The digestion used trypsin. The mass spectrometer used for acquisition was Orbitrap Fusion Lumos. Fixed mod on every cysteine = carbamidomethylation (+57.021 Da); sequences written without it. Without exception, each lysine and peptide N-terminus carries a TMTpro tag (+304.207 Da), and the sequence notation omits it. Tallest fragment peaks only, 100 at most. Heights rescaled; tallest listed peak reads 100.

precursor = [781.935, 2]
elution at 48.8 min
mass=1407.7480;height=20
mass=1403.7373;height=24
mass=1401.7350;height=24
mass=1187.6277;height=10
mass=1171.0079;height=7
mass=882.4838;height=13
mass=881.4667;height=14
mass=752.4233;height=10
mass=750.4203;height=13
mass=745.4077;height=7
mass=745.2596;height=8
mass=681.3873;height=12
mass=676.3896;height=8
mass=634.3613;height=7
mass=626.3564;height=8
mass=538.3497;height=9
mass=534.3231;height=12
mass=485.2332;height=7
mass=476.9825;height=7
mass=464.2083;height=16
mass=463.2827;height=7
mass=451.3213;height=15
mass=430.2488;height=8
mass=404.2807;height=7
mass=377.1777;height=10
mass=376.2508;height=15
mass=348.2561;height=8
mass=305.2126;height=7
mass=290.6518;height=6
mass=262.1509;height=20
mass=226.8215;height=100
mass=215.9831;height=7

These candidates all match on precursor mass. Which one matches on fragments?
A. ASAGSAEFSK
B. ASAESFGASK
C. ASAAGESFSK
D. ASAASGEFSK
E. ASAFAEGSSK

E (ASAFAEGSSK). Looking at matched b and y ions, we get 6 for A, 6 for B, 6 for C, 6 for D and 10 for E.

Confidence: 99%
Fragment ions:
305.2126: whole tag
348.2561: a1
376.2508: b1
451.3213: y1
463.2827: b2
534.3231: b3
538.3497: y2
681.3873: b4
752.4233: b5
881.4667: b6
882.4838: y6
1187.6277: y9